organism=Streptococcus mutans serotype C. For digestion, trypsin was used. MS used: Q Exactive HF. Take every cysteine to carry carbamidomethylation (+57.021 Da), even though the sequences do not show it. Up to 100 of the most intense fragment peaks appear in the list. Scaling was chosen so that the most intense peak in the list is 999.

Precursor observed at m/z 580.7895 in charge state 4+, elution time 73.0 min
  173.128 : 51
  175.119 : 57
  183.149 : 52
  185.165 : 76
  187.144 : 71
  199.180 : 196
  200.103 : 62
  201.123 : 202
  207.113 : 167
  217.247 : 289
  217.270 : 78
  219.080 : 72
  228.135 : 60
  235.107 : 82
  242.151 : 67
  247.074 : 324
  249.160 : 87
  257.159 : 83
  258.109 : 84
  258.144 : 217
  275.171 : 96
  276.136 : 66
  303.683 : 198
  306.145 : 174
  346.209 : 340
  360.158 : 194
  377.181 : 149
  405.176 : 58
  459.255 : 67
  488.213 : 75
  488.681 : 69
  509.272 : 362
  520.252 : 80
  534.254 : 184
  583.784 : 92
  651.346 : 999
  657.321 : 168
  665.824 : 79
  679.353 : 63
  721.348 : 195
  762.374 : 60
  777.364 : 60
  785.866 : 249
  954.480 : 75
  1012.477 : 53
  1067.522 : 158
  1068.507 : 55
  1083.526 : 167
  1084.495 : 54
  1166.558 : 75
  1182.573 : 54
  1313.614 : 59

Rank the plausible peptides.
MDLQANKEHVFQEVAAYAQK
Chance of being right: 0.99
Other candidates: none

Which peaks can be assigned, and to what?
y(2) 275.171
y(3) 346.209
y(4) 509.272
y(6) 651.346
b(2) 247.074
b(3) 360.158
b(4) 488.213
b(9)++ 534.254
b(10) 1166.558
b(10)++ 583.784
b(11) 1313.614
b(11)++ 657.321
b(12)++ 721.348
b(13)++ 785.866
y(2)-H2O 257.159
y(2)-NH3 258.144
b(13)-NH3++ 777.364
a(2) 219.080
internal-QA 200.103
internal-AY-CO 207.113
internal-AY 235.107
internal-LQ 242.151
internal-QE 258.109
internal-FQ 276.136
internal-AAY 306.145
internal-AAYA 377.181
internal-FQE 405.176